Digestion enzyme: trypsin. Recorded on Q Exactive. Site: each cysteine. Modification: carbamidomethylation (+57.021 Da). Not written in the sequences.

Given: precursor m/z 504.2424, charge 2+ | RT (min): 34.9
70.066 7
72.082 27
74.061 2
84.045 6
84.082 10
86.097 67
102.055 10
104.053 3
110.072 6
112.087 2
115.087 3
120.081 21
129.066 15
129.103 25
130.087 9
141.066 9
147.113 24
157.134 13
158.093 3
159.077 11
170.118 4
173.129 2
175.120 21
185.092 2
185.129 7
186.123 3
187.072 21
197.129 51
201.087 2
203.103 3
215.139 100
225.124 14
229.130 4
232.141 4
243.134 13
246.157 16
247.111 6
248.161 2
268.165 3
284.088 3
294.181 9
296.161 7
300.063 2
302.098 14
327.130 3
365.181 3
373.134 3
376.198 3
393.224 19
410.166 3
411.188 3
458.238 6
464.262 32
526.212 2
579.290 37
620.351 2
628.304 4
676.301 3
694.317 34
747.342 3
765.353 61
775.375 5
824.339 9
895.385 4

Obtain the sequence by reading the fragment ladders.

Precursor m/z 504.2424 at 2+ works out to 1006.470 Da neutral mass.

y series, read from the C-terminus, beginning at water plus a proton (19.018):
y1 175.120: +156.102 = R
y2 246.157: +71.037 = A
y3 393.224: +147.067 = F
y4 464.262: +71.038 = A
y5 579.290: +115.028 = D
y6 694.317: +115.027 = D
y7 765.353: +71.036 = A
Subtracting the last y ion from MH+: 242.12 = perhaps E + L/I, or K + N (order unknown)

Result: [242.12]ADDAFAR, incomplete where a mass is shown.

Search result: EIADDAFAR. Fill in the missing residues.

242.12: EI, 242.127 by calculation
Calculated mass 1006.472 Da; observed 1006.470 Da.

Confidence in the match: near certain
Fragment ions:
imm. E-H2O	84.045
imm. L/I	86.097
a1	102.055
imm. R-NH3	112.087
imm. F	120.081
int(IA-CO)	157.134
y1-NH3	158.093
int(AD-CO)	159.077
y1	175.120
int(IA)	185.129
int(AD)	187.072
a2	215.139
b2-H2O	225.124
y2-NH3	229.130
b2	243.134
y2	246.157
b3-H2O	296.161
int(ADD)	302.098
int(ADDA)	373.134
y3-NH3	376.198
y3	393.224
b4-H2O	411.188
y4	464.262
b5-H2O	526.212
y5	579.290
y6-H2O	676.301
y6	694.317
y7-H2O	747.342
y7	765.353